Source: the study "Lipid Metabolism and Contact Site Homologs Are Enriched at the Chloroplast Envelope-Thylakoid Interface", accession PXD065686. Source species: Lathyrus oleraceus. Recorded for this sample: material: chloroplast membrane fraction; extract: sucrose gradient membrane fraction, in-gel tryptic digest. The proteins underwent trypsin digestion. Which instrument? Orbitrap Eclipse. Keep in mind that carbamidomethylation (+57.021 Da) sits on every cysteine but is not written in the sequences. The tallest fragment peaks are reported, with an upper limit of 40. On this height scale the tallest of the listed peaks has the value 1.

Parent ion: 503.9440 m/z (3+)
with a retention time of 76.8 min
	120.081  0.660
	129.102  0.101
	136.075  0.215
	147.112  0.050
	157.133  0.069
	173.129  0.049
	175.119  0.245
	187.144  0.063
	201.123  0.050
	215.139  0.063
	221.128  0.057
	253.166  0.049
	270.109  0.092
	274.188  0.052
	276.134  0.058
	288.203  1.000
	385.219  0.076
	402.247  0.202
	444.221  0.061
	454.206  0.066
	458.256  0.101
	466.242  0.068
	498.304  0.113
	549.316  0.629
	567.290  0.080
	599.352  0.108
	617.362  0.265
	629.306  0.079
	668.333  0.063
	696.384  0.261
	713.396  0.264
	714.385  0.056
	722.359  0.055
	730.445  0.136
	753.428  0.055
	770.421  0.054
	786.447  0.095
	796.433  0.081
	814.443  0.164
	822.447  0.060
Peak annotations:
175.119,y1+
274.188,y2+
402.247,y3+
549.316,y4+
696.384,y5+
498.304,b4+
599.352,b5+
713.396,b6+
814.443,b7+
385.219,y3-NH3+
253.166,b2-NH3+
796.433,b7-H2O+
786.447,a7+
276.134,int(FQ)
120.081,imm(F)
Suggested sequence: LRIDTNTFFQVR
Certainty: 99%
Modified residues: none | Chemical formula: C68H108N20O19 | Theoretical neutral mass: 1508.8100 Da | Precursor error: +0.1 ppm | Explained intensity: 50% | Bonds covered: 8 of 11 | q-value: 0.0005 | Protein's organism: Pisum sativum | Measured neutral mass: 1508.810 Da